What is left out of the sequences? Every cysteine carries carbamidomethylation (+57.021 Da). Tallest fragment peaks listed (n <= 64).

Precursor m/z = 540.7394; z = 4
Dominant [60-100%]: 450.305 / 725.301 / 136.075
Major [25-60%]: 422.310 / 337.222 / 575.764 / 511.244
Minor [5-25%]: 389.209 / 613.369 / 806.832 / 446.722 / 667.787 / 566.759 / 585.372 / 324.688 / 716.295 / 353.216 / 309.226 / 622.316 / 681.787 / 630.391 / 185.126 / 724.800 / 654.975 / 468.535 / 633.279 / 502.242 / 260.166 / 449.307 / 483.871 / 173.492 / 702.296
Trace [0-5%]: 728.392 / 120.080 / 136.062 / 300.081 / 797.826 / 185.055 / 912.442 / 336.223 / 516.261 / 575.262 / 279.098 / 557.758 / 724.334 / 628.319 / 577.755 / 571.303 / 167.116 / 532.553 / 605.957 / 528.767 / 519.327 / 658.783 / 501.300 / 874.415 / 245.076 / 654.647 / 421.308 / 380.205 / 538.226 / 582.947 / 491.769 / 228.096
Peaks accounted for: 185.13 -> y1+ +R(+10); 353.22 -> y3+ +PA; 519.33 -> y4+ +R(+10); 260.17 -> y4++; 324.69 -> y5++ +E; 389.21 -> y6++ +E; 446.72 -> y7++ +D; 511.24 -> y8++ +E; 575.76 -> y9++ +E; 633.28 -> y10++ +D; 337.22 -> b3+ +R(+10)GL; 450.31 -> b4+ +L; 613.37 -> b5+ +Y; 728.39 -> b6+ +D; 167.12 -> y1-H2O+; 380.21 -> y6-H2O++; 502.24 -> y8-H2O++; 566.76 -> y9-H2O++; 667.79 -> y11-H3PO4++; 725.30 -> y12-H3PO4++; 806.83 -> y13-H3PO4++; 912.44 -> b8-H3PO4+; 309.23 -> a3+; 422.31 -> a4+; 585.37 -> a5+; 245.08 -> int(DE); 279.10 -> int(YD); 136.08 -> Y immonium
Best hit: R(+10)GLLYDS(ph)DEEDEER(+10)PAR(+10)
Estimated confidence: 99%
Not ruled out: n/a
Error: -1.2 ppm; Intensity explained: 78%; Cleavages seen: 13 of 16; From protein: DNA replication licensing factor MCM2 (MCM2, P49736); Location: 133-149; Order not shown by the fragments: R1-L3, P15-A16

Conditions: Species of origin: Homo sapiens. MS used: Orbitrap Fusion.